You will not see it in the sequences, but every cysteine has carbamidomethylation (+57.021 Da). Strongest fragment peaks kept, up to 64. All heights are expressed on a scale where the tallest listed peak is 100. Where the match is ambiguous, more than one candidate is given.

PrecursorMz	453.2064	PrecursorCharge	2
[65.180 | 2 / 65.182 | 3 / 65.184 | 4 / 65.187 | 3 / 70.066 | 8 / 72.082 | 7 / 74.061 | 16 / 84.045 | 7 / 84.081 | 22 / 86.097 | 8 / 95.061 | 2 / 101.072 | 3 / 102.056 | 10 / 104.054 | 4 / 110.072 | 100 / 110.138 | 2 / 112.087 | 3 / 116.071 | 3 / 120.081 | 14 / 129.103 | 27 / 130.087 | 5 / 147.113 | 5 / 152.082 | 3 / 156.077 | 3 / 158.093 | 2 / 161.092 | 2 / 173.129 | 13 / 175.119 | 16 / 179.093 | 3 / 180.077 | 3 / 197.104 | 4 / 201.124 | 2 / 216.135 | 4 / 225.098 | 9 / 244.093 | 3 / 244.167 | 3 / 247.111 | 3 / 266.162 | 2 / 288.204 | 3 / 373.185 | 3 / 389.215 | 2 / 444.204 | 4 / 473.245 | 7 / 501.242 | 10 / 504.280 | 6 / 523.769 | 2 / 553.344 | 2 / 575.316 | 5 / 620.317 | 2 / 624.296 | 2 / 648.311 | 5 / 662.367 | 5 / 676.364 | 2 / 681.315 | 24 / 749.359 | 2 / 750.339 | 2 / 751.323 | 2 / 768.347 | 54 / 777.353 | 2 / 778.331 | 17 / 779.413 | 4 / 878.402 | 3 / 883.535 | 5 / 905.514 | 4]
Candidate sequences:
1) HSGGNMFR (99%)
Modified residues: none
Molecular formula: C37H56N14O11S
Calculated mass: 904.3974 Da
Explained intensity: 47%
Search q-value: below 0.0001
Precursor neutral mass: 904.398 Da
Peak annotations: 104.054 is Imm-M | 110.072 is Imm-H | 112.087 is Imm-R-NH3 | 120.081 is Imm-F | 158.093 is y1-NH3 | 175.119 is y1 | 197.104 is a2 | 225.098 is b2 | 444.204 is p-H2O++ | 624.296 is y5 | 681.315 is y6 | 750.339 is y7-H2O | 751.323 is y7-NH3 | 768.347 is y7

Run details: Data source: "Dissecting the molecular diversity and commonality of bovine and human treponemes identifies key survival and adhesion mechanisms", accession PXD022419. Recorded for this sample: organism: Treponema phagedenis; material: cell pellet. Proteolytic enzyme: trypsin. For these measurements the instrument was Q Exactive.